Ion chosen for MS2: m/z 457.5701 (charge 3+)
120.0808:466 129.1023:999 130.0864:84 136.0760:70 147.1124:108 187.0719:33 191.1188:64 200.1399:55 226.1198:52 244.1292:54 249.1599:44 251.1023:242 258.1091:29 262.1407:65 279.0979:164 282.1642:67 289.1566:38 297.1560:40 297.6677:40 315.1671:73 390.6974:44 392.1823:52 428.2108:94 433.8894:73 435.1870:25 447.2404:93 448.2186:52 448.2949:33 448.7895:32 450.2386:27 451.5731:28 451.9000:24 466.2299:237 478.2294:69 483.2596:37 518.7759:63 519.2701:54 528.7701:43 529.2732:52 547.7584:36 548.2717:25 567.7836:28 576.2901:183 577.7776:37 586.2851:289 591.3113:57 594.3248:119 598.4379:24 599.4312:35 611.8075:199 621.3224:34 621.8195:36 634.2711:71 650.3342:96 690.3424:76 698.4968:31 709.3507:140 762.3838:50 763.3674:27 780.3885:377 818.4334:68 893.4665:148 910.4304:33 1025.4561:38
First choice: AKDYIADKGFDK
Confidence: 0.99
Next best: none
Modified residues: none
Formula: C62H95N15O20
Precursor error: +0.5 ppm
Share of listed intensity explained: 75%
From protein: ATPase AAA-2 domain protein (Celly_2413, F0RHG4)
Protein positions: 781-792
Taxon: Cellulophaga lytica
Residues whose order the peaks leave open: G9-F10
Assigned peaks:
immonium F 120.08
y1-H2O 129.10
y1-NH3 130.09
immonium Y 136.08
y1 147.11
int. AD 187.07
b2 200.14
y2-H2O 244.13
int. DY-CO 251.10
y2 262.14
int. DY 279.10
y5-NH3²⁺ 289.16
b3-H2O 297.16
y5²⁺ 297.67
b3 315.17
y7²⁺ 390.70
y3-NH3 392.18
y11³⁺ 433.89
y8²⁺ 447.24
y4-H2O 448.22
precursor-H2O³⁺ 451.57
precursor-NH3³⁺ 451.90
y4 466.23
b4 478.23
y9²⁺ 528.77
y9²⁺ isotope 529.27
y10-NH3²⁺ 577.78
y10²⁺ 586.29
b5 591.31
y5 594.32
y11²⁺ 650.33
y6 709.35
y7-H2O 762.38
y7-NH3 763.37
y7 780.39
y8 893.47

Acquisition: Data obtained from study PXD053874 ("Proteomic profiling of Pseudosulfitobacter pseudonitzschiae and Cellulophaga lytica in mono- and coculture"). Species in the dataset: Cellulophaga lytica and Pseudosulfitobacter pseudonitzschiae. Sample details: material: cells from agar colonies; medium: RMAR agar (1.2% agar). The digesting enzyme was trypsin. Instrument: Orbitrap Exploris 480, HCD.